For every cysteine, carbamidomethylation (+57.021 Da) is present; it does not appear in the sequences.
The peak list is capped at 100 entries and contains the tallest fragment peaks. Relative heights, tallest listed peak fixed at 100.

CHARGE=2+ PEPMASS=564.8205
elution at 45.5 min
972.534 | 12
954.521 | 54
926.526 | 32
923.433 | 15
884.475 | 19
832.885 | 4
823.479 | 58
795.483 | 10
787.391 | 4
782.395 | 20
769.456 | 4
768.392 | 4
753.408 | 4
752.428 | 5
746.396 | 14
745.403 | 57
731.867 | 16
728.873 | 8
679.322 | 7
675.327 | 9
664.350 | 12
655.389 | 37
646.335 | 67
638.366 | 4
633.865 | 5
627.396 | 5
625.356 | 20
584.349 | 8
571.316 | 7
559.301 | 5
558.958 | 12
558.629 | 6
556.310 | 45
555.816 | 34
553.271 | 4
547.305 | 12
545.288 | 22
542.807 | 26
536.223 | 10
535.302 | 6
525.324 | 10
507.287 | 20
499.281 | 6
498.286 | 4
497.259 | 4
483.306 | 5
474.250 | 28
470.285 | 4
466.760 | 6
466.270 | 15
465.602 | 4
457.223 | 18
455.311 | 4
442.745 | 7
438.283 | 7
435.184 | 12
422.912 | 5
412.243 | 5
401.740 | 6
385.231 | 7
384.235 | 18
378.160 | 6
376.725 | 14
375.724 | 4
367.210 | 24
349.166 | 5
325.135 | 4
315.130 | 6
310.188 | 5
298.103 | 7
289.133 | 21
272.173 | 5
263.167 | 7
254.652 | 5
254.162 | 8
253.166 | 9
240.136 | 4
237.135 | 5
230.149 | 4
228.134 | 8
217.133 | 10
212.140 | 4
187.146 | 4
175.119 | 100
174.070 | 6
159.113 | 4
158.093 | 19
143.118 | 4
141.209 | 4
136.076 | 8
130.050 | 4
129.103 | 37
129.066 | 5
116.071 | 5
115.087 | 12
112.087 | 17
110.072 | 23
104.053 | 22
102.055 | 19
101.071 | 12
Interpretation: GGLRVTAPAMR
Confidence in the match: 99%
Modifications: none | Elemental formula: C47H85N17O13S | Monoisotopic mass: 1127.6233 Da | Intensity explained: 56% | Backbone bonds with an ion: 8 of 10 | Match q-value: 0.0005 | Order taken from the database: G1-L3
Fragment annotation:
immonium M: 104.053
immonium R-NH3: 112.087
y1-NH3: 158.093
y1: 175.119
b3: 228.134
APA internal: 240.136
y2-NH3: 289.133
b4-NH3: 367.210
b8^2: 376.725
b4: 384.235
b9^2: 412.243
y8-NH3^2: 442.745
a5: 455.311
y4-NH3: 457.223
y4: 474.250
b5: 483.306
y9-NH3^2: 499.281
y5: 545.288
prec-H2O^2: 555.816
prec-NH3^2: 556.310
b6: 584.349
a7: 627.396
b7-NH3: 638.366
y6: 646.335
b7: 655.389
y7: 745.403
a9: 795.483
b9: 823.479
y8-NH3: 884.475
a10: 926.526
b10: 954.521

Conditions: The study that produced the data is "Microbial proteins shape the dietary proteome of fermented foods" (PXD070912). Metaproteomic survey of 17 fermented foods, each analysed in triplicate, to measure how much microbial protein contributes to the food proteome. This subset holds three tempeh runs. Bead-beating lysis in 5% SDS, S-Trap digestion with trypsin, 1 µg peptides on 75 cm PepMap C18 nanoLC, 140 min gradient, Orbitrap Exploris 480 DDA top-15. The sample: material: tempeh; extract: SDS lysate, S-Trap tryptic peptides. The protease here was trypsin. MS2 spectra: HCD, acquired on Orbitrap Exploris 480.